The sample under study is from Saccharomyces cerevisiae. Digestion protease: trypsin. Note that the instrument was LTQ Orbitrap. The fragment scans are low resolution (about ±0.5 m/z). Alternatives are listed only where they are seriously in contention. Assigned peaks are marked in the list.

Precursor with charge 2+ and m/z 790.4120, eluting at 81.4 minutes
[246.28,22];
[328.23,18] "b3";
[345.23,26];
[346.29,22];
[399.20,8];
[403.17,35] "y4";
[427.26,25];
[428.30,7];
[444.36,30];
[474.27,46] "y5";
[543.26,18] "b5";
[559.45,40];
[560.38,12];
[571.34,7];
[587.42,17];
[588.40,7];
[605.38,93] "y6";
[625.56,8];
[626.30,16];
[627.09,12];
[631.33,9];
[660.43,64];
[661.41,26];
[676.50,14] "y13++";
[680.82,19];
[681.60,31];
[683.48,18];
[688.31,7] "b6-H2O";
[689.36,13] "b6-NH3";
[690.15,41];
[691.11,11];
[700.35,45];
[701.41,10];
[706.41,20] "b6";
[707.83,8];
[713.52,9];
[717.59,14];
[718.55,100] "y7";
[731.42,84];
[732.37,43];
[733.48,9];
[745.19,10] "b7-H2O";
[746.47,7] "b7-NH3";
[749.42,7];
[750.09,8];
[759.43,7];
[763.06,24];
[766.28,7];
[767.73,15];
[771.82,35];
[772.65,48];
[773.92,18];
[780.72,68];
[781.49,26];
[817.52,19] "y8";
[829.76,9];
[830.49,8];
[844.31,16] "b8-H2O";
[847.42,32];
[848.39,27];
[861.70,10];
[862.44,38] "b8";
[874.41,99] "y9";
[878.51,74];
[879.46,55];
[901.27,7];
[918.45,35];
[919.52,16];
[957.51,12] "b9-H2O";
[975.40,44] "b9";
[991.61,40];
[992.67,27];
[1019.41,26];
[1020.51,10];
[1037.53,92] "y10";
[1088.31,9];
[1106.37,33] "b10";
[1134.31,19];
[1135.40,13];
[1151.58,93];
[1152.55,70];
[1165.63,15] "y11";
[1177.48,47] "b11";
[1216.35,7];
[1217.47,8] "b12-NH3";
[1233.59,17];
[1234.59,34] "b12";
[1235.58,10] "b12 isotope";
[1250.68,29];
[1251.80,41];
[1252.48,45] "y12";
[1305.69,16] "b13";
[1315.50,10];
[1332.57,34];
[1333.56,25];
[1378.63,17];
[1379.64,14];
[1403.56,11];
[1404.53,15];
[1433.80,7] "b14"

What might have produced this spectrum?
#1 IDVSQYGVIMAGAQK (prob. 99%)

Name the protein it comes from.
Phosphoserine aminotransferase (SER1, P33330), residues 204 to 218.

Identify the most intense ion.
Ion: y7. m/z: 718.55. Corresponds to the last 7 residues (IMAGAQK), charge 1+.

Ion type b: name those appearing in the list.
b3, b5, b6, b8, b9, b10, b11, b12, b13 and b14.

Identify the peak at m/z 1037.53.
The peak at m/z 1037.53 belongs to y10, i.e. the last 10 residues (YGVIMAGAQK), charge 1+.